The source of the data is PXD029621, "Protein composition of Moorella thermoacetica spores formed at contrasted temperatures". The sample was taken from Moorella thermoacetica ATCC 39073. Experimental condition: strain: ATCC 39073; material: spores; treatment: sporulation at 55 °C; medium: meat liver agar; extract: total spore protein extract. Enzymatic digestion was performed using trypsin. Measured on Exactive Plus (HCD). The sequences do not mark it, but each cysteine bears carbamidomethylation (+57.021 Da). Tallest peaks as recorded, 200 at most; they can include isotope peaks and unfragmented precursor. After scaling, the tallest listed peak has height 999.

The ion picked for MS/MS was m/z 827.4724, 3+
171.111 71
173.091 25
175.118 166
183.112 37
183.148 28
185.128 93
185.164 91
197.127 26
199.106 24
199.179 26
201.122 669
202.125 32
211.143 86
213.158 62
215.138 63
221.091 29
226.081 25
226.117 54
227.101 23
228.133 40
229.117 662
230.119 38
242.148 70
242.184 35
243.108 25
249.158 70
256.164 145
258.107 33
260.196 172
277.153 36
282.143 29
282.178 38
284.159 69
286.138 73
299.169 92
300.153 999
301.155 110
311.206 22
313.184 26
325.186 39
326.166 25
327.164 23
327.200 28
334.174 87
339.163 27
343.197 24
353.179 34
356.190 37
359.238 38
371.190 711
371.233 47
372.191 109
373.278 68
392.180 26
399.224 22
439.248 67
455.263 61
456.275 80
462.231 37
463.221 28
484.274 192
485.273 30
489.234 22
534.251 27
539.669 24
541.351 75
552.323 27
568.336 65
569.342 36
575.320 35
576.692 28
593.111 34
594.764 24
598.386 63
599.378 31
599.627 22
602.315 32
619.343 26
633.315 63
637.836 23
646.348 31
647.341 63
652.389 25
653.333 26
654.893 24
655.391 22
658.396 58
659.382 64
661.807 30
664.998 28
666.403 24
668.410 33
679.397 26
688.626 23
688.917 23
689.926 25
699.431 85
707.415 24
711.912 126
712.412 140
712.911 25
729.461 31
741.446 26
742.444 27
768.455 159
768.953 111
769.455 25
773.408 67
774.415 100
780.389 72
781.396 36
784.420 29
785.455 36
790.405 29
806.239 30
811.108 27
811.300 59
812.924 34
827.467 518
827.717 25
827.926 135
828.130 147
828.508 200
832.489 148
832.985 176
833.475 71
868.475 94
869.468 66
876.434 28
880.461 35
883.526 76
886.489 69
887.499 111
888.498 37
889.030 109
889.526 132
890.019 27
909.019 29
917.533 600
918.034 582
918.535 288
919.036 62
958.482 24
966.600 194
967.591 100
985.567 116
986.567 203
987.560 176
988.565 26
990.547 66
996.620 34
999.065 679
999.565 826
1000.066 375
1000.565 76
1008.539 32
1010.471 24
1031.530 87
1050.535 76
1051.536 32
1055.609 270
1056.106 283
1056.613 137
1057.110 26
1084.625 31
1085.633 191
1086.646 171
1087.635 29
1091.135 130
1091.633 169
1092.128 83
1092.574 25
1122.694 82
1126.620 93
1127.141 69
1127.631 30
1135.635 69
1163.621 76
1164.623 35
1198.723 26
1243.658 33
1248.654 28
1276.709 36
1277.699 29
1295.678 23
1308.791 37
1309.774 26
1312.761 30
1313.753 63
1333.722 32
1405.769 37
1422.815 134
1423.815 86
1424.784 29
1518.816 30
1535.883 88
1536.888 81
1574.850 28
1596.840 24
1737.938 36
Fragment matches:
m/z 171.111: internal GL
m/z 185.128: internal LA
m/z 197.127: internal LT-H2O
m/z 201.122: a2
m/z 202.125: a2 iso1
m/z 215.138: internal LT
m/z 221.091: internal YG
m/z 226.117: internal GPA
m/z 228.133: internal IN
m/z 229.117: b2
m/z 230.119: b2 iso1
m/z 242.148: internal LQ
m/z 242.184: y2-H2O
m/z 249.158: internal LY-CO
m/z 256.164: internal LAA
m/z 260.196: y2
m/z 277.153: internal LY
m/z 282.143: b3-H2O
m/z 282.178: internal PAL
m/z 299.169: internal GLQ
m/z 300.153: b3
m/z 301.155: b3 iso1
m/z 327.164: internal TGPA
m/z 334.174: internal LYG
m/z 343.197: a4
m/z 353.179: b4-H2O
m/z 356.190: internal QIN
m/z 371.190: b4
m/z 372.191: b4 iso1
m/z 373.278: y3
m/z 462.231: internal YGLQ
m/z 484.274: b5
m/z 485.273: b5 iso1
m/z 598.386: y6
m/z 619.343: a6
m/z 647.341: b6
m/z 654.893: y12++
m/z 655.391: y12++ iso1
m/z 699.431: y7
m/z 711.912: y13++
m/z 712.412: y13++ iso1
m/z 712.911: y13++ iso2
m/z 768.455: y14++
m/z 768.953: y14++ iso1
m/z 769.455: y14++ iso2
m/z 827.467: precursor+++
m/z 832.489: y15++
m/z 832.985: y15++ iso1
m/z 889.030: y16++
m/z 889.526: y16++ iso1
m/z 909.019: y17-NH3++
m/z 917.533: y17++
m/z 918.034: y17++ iso1
m/z 918.535: y17++ iso2
m/z 919.036: y17++ iso3
m/z 966.600: y10
m/z 990.547: y18-NH3++
m/z 999.065: y18++
m/z 999.565: y18++ iso1
m/z 1000.066: y18++ iso2
m/z 1000.565: y18++ iso3
m/z 1055.609: y19++
m/z 1056.106: y19++ iso1
m/z 1056.613: y19++ iso2
m/z 1057.110: y19++ iso3
m/z 1091.135: y20++
m/z 1091.633: y20++ iso1
m/z 1092.128: y20++ iso2
m/z 1122.694: y11
m/z 1308.791: y12
m/z 1405.769: y13-NH3
m/z 1422.815: y13
m/z 1423.815: y13 iso1
m/z 1535.883: y14
m/z 1536.888: y14 iso1
Leading candidate: DLAALYGLQINWRPGLTGPALLK
Chance of being right: 99%
Modified residues: none | Calculated monoisotopic mass: 2479.3951 Da | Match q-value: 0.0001 | Measured neutral mass: 2479.395 Da | Order taken from the database: D1-L2, P14-L16, G18-A20, L22-K23
Likely also present: LVQNLVVLDALDLAR, charge 2, m/z 826.49; its peaks: y1 175.118, b2 213.158, y3 359.238, b4 455.263, y7 773.408, y8 886.489, y9 985.567, y10 1084.625